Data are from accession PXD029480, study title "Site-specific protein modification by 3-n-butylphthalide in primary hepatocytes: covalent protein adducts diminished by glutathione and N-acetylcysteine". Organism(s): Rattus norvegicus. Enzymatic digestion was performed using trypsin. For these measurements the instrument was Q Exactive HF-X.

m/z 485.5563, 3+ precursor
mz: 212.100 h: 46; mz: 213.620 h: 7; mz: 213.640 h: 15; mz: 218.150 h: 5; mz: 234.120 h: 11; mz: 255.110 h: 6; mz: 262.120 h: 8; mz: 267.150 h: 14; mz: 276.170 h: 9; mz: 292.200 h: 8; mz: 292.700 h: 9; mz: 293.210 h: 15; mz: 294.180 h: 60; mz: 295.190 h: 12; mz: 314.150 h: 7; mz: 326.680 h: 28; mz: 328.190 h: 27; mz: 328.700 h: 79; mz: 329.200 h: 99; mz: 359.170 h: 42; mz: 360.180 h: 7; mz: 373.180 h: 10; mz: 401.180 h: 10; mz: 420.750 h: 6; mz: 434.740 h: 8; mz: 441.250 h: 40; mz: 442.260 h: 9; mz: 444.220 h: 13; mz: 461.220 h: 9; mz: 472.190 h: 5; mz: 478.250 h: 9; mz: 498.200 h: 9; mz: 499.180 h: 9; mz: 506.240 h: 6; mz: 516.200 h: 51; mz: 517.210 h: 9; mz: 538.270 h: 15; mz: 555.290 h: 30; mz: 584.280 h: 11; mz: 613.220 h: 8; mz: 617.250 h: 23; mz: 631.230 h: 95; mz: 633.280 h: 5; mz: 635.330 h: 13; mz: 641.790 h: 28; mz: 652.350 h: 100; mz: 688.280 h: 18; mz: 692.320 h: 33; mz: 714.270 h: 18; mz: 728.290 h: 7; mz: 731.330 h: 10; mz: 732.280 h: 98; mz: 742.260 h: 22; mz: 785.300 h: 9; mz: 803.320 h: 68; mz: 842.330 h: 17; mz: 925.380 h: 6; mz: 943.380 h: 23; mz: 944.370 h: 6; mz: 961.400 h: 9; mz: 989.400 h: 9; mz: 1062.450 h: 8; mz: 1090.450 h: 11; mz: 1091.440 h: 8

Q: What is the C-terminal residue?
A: Residue: lysine (K).

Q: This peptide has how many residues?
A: 12 residues long.

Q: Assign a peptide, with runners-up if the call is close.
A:
1. ATDREDDPNFFK	0.99

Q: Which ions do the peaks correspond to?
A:
294.18 y_2
441.25 y_3
555.29 y_4
652.35 y_5
326.68 y_5^2+
584.28 y_9^2+
641.79 y_10^2+
692.32 y_11^2+
444.22 b_4
688.28 b_6
803.32 b_7
276.17 y_2-H2O
538.27 y_4-NH3
635.33 y_5-NH3
633.28 y_10-NH3^2+
785.30 b_7-H2O
359.17 int PNF
401.18 int DRE
506.24 int PNFF

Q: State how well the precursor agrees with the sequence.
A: Expected m/z 485.5564; deviation -0.2 ppm.

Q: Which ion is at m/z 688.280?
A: m/z 688.280 is identified as b_6, representing the first 6 residues (ATDRED), charge 1+.